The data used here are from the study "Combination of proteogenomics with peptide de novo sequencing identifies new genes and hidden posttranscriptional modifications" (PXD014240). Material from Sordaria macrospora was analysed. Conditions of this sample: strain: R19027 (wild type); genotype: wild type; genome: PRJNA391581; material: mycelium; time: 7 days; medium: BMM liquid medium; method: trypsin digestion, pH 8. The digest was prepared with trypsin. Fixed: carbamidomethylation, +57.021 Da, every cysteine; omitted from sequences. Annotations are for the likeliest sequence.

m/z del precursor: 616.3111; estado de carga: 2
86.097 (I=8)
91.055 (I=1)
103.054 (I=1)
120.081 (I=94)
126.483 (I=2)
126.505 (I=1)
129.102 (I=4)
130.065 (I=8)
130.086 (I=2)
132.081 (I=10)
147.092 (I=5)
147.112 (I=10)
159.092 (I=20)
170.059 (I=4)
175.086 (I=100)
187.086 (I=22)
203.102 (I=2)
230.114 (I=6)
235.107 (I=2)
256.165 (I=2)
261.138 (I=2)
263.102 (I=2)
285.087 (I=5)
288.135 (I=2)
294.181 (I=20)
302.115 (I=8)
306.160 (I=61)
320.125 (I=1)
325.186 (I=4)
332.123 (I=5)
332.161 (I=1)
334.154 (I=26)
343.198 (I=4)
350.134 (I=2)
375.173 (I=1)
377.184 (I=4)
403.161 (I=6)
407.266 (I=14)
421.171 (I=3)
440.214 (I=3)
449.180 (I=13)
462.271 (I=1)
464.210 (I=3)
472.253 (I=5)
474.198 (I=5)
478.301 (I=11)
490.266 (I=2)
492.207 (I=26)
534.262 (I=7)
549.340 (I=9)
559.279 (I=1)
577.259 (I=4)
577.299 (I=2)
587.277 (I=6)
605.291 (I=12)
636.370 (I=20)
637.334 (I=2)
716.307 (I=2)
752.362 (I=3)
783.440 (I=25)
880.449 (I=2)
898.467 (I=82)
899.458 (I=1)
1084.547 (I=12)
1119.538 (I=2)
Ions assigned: 147.11 is y1 +K, 294.18 is y2 +F, 407.27 is y3 +L, 478.30 is y4 +A, 549.34 is y5 +A, 636.37 is y6 +S, 783.44 is y7 +F, 898.47 is y8 +D, 1084.55 is y9 +W, 334.15 is b2 +FW, 449.18 is b3 +D, 129.10 is y1-H2O, 130.09 is y1-NH3, 880.45 is y8-H2O, 534.26 is y9-NH3++, 306.16 is a2, 230.11 is int. SAA, 235.11 is int. FS, 256.17 is int. AAL, 263.10 is int. DF, 302.12 is int. WD, 332.12 is int. DFS-H2O, 343.20 is int. SAAL, 350.13 is int. DFS, 377.18 is int. FSAA, 421.17 is int. DFSA, 86.10 is immonium L/I, 120.08 is immonium F, 159.09 is immonium W
Suggested sequence: FWDFSAALFK
Chance of being right: 99%
Could also be: none
PTMs: none; Chemical formula: C63H82N12O14; Explained intensity: 65%; Bond coverage: 9 of 9; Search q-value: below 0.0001